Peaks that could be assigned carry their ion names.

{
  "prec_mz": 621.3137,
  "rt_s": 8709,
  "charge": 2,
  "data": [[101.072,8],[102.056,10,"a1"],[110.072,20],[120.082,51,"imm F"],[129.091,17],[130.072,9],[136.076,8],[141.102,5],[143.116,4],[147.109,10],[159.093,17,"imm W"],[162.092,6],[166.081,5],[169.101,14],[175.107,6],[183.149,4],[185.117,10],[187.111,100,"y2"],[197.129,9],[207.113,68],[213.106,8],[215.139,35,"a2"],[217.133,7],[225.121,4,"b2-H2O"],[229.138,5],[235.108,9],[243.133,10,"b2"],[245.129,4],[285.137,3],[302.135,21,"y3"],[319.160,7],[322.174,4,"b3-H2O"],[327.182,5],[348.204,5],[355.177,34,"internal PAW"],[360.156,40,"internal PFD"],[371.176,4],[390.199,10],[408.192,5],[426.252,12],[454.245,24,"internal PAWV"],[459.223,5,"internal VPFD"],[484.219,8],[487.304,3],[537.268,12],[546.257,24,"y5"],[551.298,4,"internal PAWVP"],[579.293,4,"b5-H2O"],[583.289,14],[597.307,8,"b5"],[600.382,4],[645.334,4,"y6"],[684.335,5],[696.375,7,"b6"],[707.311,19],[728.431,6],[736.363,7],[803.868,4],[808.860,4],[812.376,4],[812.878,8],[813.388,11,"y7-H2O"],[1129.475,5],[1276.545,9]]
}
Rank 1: EIPAWVPFDPA (firm, 98%)
Calculated mass: 1240.6128 Da
Error: +0.0 ppm
Share of listed intensity explained: 51%
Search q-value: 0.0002
Taxon: Homo sapiens
Observed mass: 1240.613 Da

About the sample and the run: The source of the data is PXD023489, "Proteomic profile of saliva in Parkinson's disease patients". Sample source (organism): Homo sapiens. Conditions of this sample: material: saliva. Protease used: trypsin. Spectra were acquired on Q Exactive.